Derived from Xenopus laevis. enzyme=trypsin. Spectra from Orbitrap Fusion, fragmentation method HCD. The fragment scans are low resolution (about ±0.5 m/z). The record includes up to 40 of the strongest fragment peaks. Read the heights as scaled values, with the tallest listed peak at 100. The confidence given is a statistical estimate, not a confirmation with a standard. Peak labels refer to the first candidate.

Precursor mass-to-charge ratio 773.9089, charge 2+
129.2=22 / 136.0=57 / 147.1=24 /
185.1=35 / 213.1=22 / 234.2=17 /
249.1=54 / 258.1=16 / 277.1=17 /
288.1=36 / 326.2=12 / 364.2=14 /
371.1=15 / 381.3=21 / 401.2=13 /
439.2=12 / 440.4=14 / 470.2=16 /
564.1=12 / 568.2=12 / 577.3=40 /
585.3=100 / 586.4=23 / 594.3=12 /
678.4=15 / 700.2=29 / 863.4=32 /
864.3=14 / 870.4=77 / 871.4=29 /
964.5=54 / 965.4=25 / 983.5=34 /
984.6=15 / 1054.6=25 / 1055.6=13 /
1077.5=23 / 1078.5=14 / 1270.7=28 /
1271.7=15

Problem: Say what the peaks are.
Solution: {"y1": 147.1, "y5": 585.3, "y6": 700.2, "y8": 870.4, "y9": 983.5, "y10": 1054.6, "y12": 1270.7, "b2": 277.1, "b3": 364.2, "b5": 564.1, "y4-H2O": 470.2, "y5-NH3": 568.2, "a2": 249.1, "Y immonium": 136.0, "y5 iso1": 586.4, "y8 iso1": 871.4, "y9 iso1": 984.6, "y10 iso1": 1055.6, "y12 iso1": 1271.7}

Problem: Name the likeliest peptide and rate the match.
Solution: LYSEALGIDPNNIK, confident